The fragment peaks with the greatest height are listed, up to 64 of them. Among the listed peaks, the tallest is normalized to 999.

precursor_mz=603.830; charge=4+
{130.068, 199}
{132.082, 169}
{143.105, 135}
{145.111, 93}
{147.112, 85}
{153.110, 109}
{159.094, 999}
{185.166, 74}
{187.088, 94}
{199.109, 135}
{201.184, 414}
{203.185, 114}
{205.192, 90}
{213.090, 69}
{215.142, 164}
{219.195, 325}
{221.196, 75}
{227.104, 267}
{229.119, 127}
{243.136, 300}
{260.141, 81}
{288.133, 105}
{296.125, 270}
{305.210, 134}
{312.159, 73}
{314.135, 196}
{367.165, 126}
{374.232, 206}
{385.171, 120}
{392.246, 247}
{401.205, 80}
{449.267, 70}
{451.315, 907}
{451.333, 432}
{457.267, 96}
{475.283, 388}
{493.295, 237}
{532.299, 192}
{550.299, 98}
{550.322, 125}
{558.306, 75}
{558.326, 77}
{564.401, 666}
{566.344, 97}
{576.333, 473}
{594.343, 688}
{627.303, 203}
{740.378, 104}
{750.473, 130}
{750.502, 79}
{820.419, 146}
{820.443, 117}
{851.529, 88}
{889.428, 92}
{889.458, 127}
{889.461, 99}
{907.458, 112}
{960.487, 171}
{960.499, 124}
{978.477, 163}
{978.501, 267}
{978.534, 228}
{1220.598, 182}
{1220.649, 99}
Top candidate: (itraq8)-STTPESAIEIVETWLK(itraq8), 0.99
Modifications: an iTRAQ 8-plex tag on the N-terminus and an iTRAQ 8-plex tag on K16 | Explained intensity: 61% | Backbone bonds with an ion: 11 of 15
Peaks accounted for:
{130.068, 199} (unknown)
{132.082, 169} (unknown)
{143.105, 135} (unknown)
{145.111, 93} (unknown)
{147.112, 85} (unknown)
{153.110, 109} (unknown)
{159.094, 999} (immonium W)
{185.166, 74} (unknown)
{187.088, 94} (unknown)
{199.109, 135} (internal TP)
{201.184, 414} (unknown)
{203.185, 114} (unknown)
{205.192, 90} (unknown)
{213.090, 69} (unknown)
{215.142, 164} (unknown)
{219.195, 325} (unknown)
{221.196, 75} (unknown)
{227.104, 267} (internal PE)
{229.119, 127} (internal VE)
{243.136, 300} (internal IE)
{260.141, 81} (internal TW-CO)
{288.133, 105} (internal TW)
{296.125, 270} (internal PES-H2O)
{305.210, 134} (intact tag)
{312.159, 73} (unknown)
{314.135, 196} (internal PES)
{367.165, 126} (unknown)
{374.232, 206} (unknown)
{385.171, 120} (internal PESA)
{392.246, 247} (b1)
{401.205, 80} (internal ESAI)
{449.267, 70} (unknown)
{451.315, 907} (y1)
{451.333, 432} (unknown)
{457.267, 96} (unknown)
{475.283, 388} (b2-H2O)
{493.295, 237} (b2)
{532.299, 192} (unknown)
{550.299, 98} (unknown)
{550.322, 125} (unknown)
{558.306, 75} (unknown)
{558.326, 77} (unknown)
{564.401, 666} (y2)
{566.344, 97} (a3)
{576.333, 473} (b3-H2O)
{594.343, 688} (b3)
{627.303, 203} (internal PESAIE)
{740.378, 104} (unknown)
{750.473, 130} (y3)
{750.502, 79} (unknown)
{820.419, 146} (unknown)
{820.443, 117} (b5)
{851.529, 88} (y4)
{889.428, 92} (unknown)
{889.458, 127} (b6-H2O)
{889.461, 99} (unknown)
{907.458, 112} (b6)
{960.487, 171} (unknown)
{960.499, 124} (b7-H2O)
{978.477, 163} (unknown)
{978.501, 267} (b7)
{978.534, 228} (unknown)
{1220.598, 182} (unknown)
{1220.649, 99} (b9)

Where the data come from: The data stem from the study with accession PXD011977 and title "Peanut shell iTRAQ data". The biological source of the sample is Arachis hypogaea. Sample conditions: run type: fraction series; material: shell; extract: high-pH reversed-phase peptide fraction; itraq channels: mixed treatment conditions. Cleavage enzyme: trypsin. Instrument: TripleTOF 5600.